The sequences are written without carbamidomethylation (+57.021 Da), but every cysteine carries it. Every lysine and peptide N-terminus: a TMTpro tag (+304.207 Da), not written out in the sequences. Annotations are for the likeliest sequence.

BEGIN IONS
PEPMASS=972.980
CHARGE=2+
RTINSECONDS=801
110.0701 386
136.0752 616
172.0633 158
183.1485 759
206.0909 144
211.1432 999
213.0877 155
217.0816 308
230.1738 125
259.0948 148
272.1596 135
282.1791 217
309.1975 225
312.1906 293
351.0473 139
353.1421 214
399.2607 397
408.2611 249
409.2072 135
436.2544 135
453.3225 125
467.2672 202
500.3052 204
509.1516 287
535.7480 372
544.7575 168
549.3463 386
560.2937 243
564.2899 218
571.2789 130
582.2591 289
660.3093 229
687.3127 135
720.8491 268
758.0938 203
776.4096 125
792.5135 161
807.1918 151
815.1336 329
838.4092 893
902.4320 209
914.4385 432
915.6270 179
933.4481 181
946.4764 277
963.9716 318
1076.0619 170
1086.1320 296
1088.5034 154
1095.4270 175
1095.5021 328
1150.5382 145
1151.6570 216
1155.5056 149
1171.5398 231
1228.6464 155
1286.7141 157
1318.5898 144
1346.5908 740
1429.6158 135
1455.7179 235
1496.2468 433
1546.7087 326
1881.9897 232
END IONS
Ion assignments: 399.2607 is y4; 500.3052 is y5; 436.2544 is b1; 549.3463 is b2; 838.4092 is b4; 1088.5034 is b6; 1346.5908 is b8; 1546.7087 is b10; 408.2611 is a1; 1318.5898 is a8; 963.9716 is p-H2O++; 282.1791 is internal PIA; 312.1906 is internal TPI; 136.0752 is Y immonium
Assignment: MICEYSEEVTPIAV - 99%
Mods: only the fixed ones
Monoisotopic mass: 1943.9545 Da
Share of listed intensity explained: 30%
Backbone bonds with an ion: 7 of 13
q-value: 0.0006
Residues the ladder does not order: C3-E4, Y5-S6, P11-V14

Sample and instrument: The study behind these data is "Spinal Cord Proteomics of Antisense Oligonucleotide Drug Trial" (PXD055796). The sample under study is from Homo sapiens. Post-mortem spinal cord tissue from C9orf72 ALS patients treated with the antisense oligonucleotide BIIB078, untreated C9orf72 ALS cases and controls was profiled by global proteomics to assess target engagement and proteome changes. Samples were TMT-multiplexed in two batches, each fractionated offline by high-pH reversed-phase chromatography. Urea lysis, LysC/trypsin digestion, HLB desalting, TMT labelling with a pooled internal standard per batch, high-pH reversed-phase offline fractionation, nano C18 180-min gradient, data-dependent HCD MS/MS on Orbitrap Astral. Sample details: run type: fraction series; material: spinal cord tissue; extract: high-pH reversed-phase peptide fraction; fraction: 55. Digest: trypsin. The instrument was Orbitrap Astral, and the fragmentation method was HCD.